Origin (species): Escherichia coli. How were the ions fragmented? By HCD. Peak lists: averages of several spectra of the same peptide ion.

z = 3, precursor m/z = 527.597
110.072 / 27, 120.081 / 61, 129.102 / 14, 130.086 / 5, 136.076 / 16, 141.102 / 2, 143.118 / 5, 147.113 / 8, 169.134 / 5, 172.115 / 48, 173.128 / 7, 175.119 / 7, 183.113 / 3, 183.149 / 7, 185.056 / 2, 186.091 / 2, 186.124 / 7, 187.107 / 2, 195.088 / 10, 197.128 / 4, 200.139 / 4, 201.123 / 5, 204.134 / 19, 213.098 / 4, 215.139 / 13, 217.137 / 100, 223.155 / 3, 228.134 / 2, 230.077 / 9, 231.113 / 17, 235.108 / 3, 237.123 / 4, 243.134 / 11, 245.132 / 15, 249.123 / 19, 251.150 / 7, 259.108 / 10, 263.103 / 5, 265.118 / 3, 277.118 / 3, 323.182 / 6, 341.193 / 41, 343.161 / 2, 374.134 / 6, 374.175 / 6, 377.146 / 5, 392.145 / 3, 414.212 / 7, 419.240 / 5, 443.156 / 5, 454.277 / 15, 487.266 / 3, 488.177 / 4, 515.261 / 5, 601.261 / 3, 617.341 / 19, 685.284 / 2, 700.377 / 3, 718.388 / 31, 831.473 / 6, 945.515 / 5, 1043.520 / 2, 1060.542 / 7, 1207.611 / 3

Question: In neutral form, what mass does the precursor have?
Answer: Taking the proton mass 1.00728 off the m/z and then multiplying by 3 gives 1579.769 Da.

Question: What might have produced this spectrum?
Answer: MIEFDNLTYLHGK (confidence 99%)

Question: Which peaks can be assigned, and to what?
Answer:
imm H: 110.072
imm F: 120.081
y(1)-H2O: 129.102
y(1)-NH3: 130.086
imm Y: 136.076
y(1): 147.113
y(2)-H2O: 186.124
y(2)-NH3: 187.107
int(HG): 195.088
int(LT-H2O): 197.128
int(NL-CO): 200.139
y(2): 204.134
int(LT): 215.139
a(2): 217.137
int(LH-CO): 223.155
int(NL): 228.134
int(DN): 230.077
int(FD-CO): 235.108
int(TY-CO): 237.123
int(IE): 243.134
b(2): 245.132
int(EF-CO): 249.123
int(LH): 251.150
int(EF-H2O): 259.108
int(FD): 263.103
int(TY): 265.118
int(EF): 277.118
y(3)-H2O: 323.182
y(3): 341.193
int(DNL): 343.161
int(EFD-H2O): 374.134
b(3): 374.175
int(FDN): 377.146
int(EFD): 392.145
int(YLH): 414.212
y(4): 454.277
int(TYLH): 515.261
y(5): 617.341
y(6)-H2O: 700.377
y(6): 718.388
y(7): 831.473
y(8): 945.515
y(9)-NH3: 1043.520
y(9): 1060.542
y(10): 1207.611

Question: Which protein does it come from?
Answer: tRNA pseudouridine synthase D (truD, Q57261), residues 1 to 13.